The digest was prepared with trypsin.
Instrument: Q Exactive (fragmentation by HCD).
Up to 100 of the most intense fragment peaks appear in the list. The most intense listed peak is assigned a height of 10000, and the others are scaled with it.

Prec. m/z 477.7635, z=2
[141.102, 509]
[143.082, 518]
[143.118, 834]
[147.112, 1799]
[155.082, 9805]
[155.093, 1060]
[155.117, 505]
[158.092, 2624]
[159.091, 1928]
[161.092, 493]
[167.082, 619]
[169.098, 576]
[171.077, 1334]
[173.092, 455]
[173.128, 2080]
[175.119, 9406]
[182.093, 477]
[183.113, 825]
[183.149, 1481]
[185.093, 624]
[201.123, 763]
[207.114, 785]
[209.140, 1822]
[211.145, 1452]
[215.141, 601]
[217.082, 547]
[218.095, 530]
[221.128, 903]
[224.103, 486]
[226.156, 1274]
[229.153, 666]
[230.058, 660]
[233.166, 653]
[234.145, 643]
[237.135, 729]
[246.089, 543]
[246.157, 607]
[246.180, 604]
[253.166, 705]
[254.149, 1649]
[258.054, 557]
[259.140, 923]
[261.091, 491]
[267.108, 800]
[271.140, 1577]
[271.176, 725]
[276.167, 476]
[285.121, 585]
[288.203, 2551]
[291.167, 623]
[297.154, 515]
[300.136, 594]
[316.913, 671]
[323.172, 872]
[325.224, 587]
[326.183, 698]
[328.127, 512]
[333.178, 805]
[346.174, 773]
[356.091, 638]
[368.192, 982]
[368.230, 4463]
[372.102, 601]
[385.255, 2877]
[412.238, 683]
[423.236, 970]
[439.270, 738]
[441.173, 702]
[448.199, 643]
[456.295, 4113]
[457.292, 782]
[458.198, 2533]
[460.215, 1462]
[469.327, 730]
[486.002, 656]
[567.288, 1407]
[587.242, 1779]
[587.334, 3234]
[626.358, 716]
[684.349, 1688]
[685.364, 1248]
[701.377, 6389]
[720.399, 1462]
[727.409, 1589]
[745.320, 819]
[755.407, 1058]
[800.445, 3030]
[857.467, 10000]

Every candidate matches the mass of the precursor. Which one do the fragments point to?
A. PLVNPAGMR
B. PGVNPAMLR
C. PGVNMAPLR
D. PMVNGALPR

Candidate C: PGVNMAPLR.

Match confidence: very strong, 99%
Peak labels:
ion	m/z
AP-CO internal	141.102
b2	155.082
y1-NH3	158.092
AP internal	169.098
y1	175.119
PL-CO internal	183.149
PL internal	211.145
NM-CO internal	218.095
a3	226.156
NM internal	246.089
b3	254.149
GVN internal	271.140
y2-NH3	271.176
y2	288.203
MAP internal	300.136
b4	368.192
y3-NH3	368.230
y3	385.255
y4-NH3	439.270
y4	456.295
y5	587.334
y6-NH3	684.349
y6	701.377
y7	800.445
y8	857.467